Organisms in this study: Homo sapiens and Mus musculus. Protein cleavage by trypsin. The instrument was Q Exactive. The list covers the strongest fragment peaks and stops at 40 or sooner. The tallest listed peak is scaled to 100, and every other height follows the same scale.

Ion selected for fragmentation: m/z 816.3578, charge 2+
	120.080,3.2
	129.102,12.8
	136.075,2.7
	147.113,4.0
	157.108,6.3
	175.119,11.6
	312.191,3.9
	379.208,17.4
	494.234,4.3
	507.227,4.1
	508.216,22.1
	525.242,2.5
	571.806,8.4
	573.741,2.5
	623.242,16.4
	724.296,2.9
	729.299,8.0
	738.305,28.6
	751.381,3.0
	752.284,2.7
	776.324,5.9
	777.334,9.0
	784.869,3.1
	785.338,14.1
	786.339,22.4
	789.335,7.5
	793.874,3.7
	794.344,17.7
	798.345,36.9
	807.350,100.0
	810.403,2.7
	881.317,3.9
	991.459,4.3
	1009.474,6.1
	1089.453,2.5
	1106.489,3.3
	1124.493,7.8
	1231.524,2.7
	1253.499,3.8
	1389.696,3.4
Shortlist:
1) IAWDDEETRDGFR plus a sodium ion in place of a proton (+21.982 Da), site not determined, very likely
Measured neutral mass: 1630.701 Da
Fragment ions: y1 = 175.119, y3 = 379.208, y4 = 494.234, y6 = 751.381, y8 = 1009.474, y9 = 1124.493, y11^2 = 724.296, b4 = 508.216, b5 = 623.242, b6 = 752.284, b10 = 1253.499, b12^2 = 729.299, y1-H2O = 157.108, y8-H2O = 991.459, y9-H2O = 1106.489, parent-H2O^2 = 807.350, immonium F = 120.080